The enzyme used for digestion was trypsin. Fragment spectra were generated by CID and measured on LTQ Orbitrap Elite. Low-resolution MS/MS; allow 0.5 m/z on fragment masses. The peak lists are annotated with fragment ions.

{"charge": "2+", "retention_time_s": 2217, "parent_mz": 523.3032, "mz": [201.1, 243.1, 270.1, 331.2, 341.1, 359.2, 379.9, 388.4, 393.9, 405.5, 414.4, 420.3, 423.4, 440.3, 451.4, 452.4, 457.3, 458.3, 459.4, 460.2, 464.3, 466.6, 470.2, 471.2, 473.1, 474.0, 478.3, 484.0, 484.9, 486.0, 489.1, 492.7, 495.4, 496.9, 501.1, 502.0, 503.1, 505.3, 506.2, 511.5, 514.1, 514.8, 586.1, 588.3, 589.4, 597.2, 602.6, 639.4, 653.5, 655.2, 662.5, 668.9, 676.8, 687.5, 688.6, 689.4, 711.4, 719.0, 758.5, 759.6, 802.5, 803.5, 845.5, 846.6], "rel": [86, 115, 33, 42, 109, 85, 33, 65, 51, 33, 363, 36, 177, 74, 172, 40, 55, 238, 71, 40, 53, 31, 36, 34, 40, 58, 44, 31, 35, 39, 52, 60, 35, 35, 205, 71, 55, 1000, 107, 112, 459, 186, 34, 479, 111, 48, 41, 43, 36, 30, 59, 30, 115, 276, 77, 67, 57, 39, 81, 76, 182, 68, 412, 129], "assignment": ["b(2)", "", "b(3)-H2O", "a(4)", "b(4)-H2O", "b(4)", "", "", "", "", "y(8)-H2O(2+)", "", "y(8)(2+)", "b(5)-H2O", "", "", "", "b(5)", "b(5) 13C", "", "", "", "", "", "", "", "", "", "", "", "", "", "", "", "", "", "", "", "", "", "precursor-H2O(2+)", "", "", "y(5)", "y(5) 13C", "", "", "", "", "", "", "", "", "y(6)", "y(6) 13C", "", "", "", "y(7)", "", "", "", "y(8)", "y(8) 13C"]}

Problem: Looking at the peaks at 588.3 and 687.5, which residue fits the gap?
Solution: With a residue mass of 99.1, valine (V) matches the gap of 99.2.

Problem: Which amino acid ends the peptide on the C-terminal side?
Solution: Arginine, R.

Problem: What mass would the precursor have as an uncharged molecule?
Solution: From (m/z − 1.00728) × 2 we get 1044.592 Da.

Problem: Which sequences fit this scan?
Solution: VTSAVSLNVR (confidence 99%)

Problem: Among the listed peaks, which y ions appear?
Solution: y5, y6, y7 and y8.

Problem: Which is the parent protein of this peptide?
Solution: SH3-domain-containing protein (pgdS, A0AB74QZ35), residues 205 to 214 (shared; other genes: 2).